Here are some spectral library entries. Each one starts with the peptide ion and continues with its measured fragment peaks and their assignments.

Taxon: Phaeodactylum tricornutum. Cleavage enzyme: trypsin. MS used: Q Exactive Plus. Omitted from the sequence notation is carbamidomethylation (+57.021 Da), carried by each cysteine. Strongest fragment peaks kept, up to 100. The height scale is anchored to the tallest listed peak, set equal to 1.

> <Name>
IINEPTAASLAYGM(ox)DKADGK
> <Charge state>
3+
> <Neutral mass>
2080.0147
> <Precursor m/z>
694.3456
m/e Relative Annotation
143.117 0.07
147.112 0.11 y1
159.076 0.05
169.133 0.08
171.075 0.04
171.112 0.11
173.128 0.06
175.118 0.16
181.060 0.04
181.096 0.13
183.112 0.05
185.055 0.04
186.123 0.06 y2-18
187.144 0.05
193.097 0.04
197.128 0.06
199.071 0.08
199.107 0.11
199.180 1.00 a2
200.138 0.04
201.123 0.07
204.134 0.30 y2
215.138 0.05
216.097 0.20
221.127 0.05
223.154 0.14
226.082 0.18
226.118 0.04 TAA-18 internal
227.175 0.34 b2
228.133 0.12
229.117 0.05
240.133 0.04
242.148 0.04
244.092 0.29 ADG internal
244.128 0.04 TAA internal
251.149 0.17
252.133 0.14 PTA-18 internal
258.142 0.05
270.144 0.15 PTA internal
301.186 0.04
313.185 0.05
319.162 0.07 y3
335.210 0.04
341.143 0.06 NEP internal
341.180 0.15 PTAA internal
341.217 0.20 b3
355.124 0.07
357.175 0.09 INE internal
381.175 0.08
390.198 0.07 y4
396.203 0.04
410.201 0.07
428.212 0.08 PTAAS internal
434.239 0.04
467.794 0.13
470.267 0.05 b4
489.710 0.05
518.293 0.13 y5
523.288 0.07
563.268 0.04
594.318 0.04
612.333 0.05
633.319 0.06 y6
651.308 0.08
662.326 0.06
671.819 0.04 y13^2
675.333 0.04 y14-64^2
677.327 0.04
685.843 0.04
707.333 0.06 y14^2
727.407 0.04
757.852 0.05 y15^2
758.363 0.05
773.370 0.12
774.385 0.21 y16-64^2
780.353 0.05 y7
797.358 0.04
806.384 0.32 y16^2
837.376 0.21 y8
861.452 0.05
862.423 0.05
928.424 0.05
934.582 0.11
936.437 0.16 y9-64
978.413 0.10
989.480 0.04
1000.437 0.23 y9
1007.477 0.14 y10-64
1012.544 0.05
1071.474 0.28 y10
1120.572 0.06
1138.599 0.14
1184.556 0.10 y11
1207.594 0.10 y12-64
1251.677 0.04
1271.592 0.16 y12
1278.636 0.06 y13-64
1342.630 0.09 y13
1413.668 0.06 y14
1611.783 0.04 y16
Confidence: 99%

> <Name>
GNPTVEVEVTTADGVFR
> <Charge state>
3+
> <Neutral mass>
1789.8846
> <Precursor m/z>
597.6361
m/e Relative Annotation
127.050 0.26
129.102 0.30
130.065 0.14
130.086 0.11
132.081 0.04
136.075 0.30
141.102 0.08
143.118 0.25
144.076 0.05 a2
145.097 0.10
147.112 0.15
155.045 0.16 b2-17
155.081 0.08
157.133 0.04
158.092 0.06 y1-17
159.077 0.06
159.091 0.18
169.097 0.07
169.133 0.07
170.059 0.04
171.076 0.06
171.112 0.18
172.071 0.24 b2
173.091 0.05
173.128 0.15
175.119 0.52 y1
181.096 0.19
183.112 0.16
185.091 0.11
185.128 0.06
185.164 0.06
187.071 0.04
187.143 0.04
197.128 0.04
199.107 0.14
199.179 0.04
200.141 0.07
201.123 0.32
203.102 0.06
211.107 0.12
215.138 0.06
226.118 0.12
229.118 0.32
230.077 0.08
233.164 0.04
241.117 0.07
244.128 0.06
244.165 0.21
255.149 0.13
261.157 0.14
272.175 0.81
274.118 0.18
280.165 0.09 PTV-18 internal
298.174 0.04 PTV internal
300.170 0.53
302.113 0.16
305.159 0.14 y2-17
312.155 0.08
322.186 0.11 y2
335.134 0.08
339.203 0.04
340.151 0.04
352.161 0.07 b4-18
398.719 0.17
399.228 0.10
409.207 0.07
415.711 0.07
417.246 0.06
427.217 0.22 PTVE internal
441.206 0.09
451.229 0.07 b5-18
458.235 0.18
478.276 0.74 y4
526.288 0.09 PTVEV internal
580.272 0.06 b6-18
581.261 0.07 b6-17
593.301 0.50 y5
628.337 0.12
637.300 0.11
645.357 0.06
646.359 0.10
655.330 0.22 PTVEVE internal
664.340 0.45 y6
699.380 0.11
728.393 0.08
729.395 0.08
750.385 0.06
754.401 0.07
765.386 0.49 y7
793.396 0.08
796.428 1.00
808.387 0.06 b8-18
828.452 0.14
830.420 0.13
866.435 0.43 y8
892.458 0.07
895.502 0.22
929.483 0.06
965.510 0.09 y9
1094.544 0.07 y10
Confidence: 99%

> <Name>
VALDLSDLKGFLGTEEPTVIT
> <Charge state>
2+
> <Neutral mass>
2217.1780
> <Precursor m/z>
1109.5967
m/e Relative Annotation
155.118 0.04
159.078 0.04
159.091 0.04
171.113 0.63 b2
173.129 0.04
175.118 0.05
181.097 1.00
183.150 0.05
185.165 0.19
199.107 0.38
201.124 0.06
209.092 0.21
213.159 0.17
229.119 0.14
231.097 0.05
233.149 0.13 y2
239.176 0.07
241.081 0.06
244.092 0.27
252.170 0.06
259.092 0.12
270.107 0.07
270.180 0.21
280.165 0.63 PTV-18 internal
284.198 0.05 b3
292.129 0.14
298.175 0.54 PTV internal
300.156 0.25 ALD internal
310.139 0.07
328.186 0.06
342.202 0.05 LDL internal
363.204 0.04
381.215 0.07 b4-18
383.265 0.22
391.198 0.05
399.150 0.05
399.224 0.61 b4
409.209 0.16
411.261 0.34 PTVI internal
413.239 0.13 ALDL internal
417.161 0.06 GTEE internal
427.219 0.05 EPTV internal
468.243 0.06
484.314 0.13 a5
486.253 0.06
506.202 0.06
512.243 0.06
512.306 0.25 b5
523.291 0.06
530.246 0.07
530.318 0.30 y5
544.263 0.07
587.279 0.05
599.339 0.04 b6
615.299 0.12
686.356 0.05
696.344 0.15
714.364 0.36 b7
728.383 0.15
761.421 0.12
771.910 0.06 b15-17^2
780.410 0.05 b15^2
809.422 0.14
827.445 0.35 b8
845.446 0.04 y16-17^2
862.428 0.20
896.405 0.07
955.547 0.12 b9
975.512 0.15
989.531 0.05
994.558 0.04 b10-18
1012.567 0.13 b10
1048.522 0.06
1060.518 0.05
1090.539 0.06
1131.635 0.04 a11
1144.521 0.05
1157.624 0.05
1159.624 0.33 b11
1177.580 0.18
1259.550 0.06
1272.721 0.40 b12
1274.694 0.05
1290.625 0.05
1291.654 0.04
1371.693 0.05
1405.673 0.04
1406.728 0.05
1430.788 0.04 b14
1445.656 0.04
1502.660 0.14
1519.771 0.06
1559.824 0.19 b15
1586.785 0.05
1649.712 0.04
1670.877 0.11 b16-18
1671.839 0.05 b16-17
1688.884 0.59 b16
1690.853 0.23
1764.742 0.06
Confidence: 99%

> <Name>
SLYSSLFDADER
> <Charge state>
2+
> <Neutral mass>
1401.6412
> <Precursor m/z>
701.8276
m/e Relative Annotation
101.071 0.21
102.055 0.08 immonium E
110.071 0.08
120.081 0.33 immonium F
129.065 0.04
129.102 0.23
130.086 0.05
136.075 1.00 immonium Y
143.117 0.20
147.112 0.12
155.080 0.05
157.133 0.05
158.092 0.06 y1-17
159.091 0.09
169.097 0.04
169.133 0.05
171.076 0.04
171.112 0.10
171.148 0.05
173.092 0.08
173.128 0.61 a2
175.118 0.32 y1
183.113 0.05 b2-18
183.149 0.05
185.128 0.07
185.164 0.06
187.107 0.06
191.081 0.09
197.127 0.07
198.086 0.06
199.143 0.07
200.138 0.04
201.086 0.09
201.123 0.35 b2
213.086 0.05
213.159 0.04
215.138 0.08
216.096 0.08
218.149 0.08
223.107 0.07
228.134 0.06
229.116 0.04
242.149 0.05
243.131 0.05
244.107 0.05
244.164 0.09
249.159 0.26
251.102 0.08
271.139 0.04
277.154 0.10
282.108 0.08
284.123 0.05
298.139 0.05
300.154 0.06
304.160 0.43 y2
309.118 0.13
318.147 0.05
320.123 0.07
326.140 0.05
327.129 0.18
330.127 0.04
331.232 0.04
344.156 0.07
355.160 0.04
364.189 0.04 b3
369.176 0.06
387.189 0.05
392.180 0.25
404.227 0.06
412.220 0.06
440.208 0.05
463.218 0.04 SLFD internal
490.223 0.16 y4
497.805 0.05
555.360 0.07
570.285 0.05
605.247 0.10 y5
615.389 0.10
673.870 0.07
683.459 0.05
692.393 0.05
731.427 0.04
752.317 0.29 y6
753.311 0.07
827.459 0.33
832.476 0.14
846.481 0.11
847.462 0.04
865.401 0.11 y7
898.497 0.20
917.524 0.06
945.563 0.10
952.428 0.17 y8
982.600 0.20
988.524 0.07
994.600 0.08
1011.579 0.07
1039.464 0.25 y9
1126.605 0.15
1202.531 0.15 y10
Confidence: 99%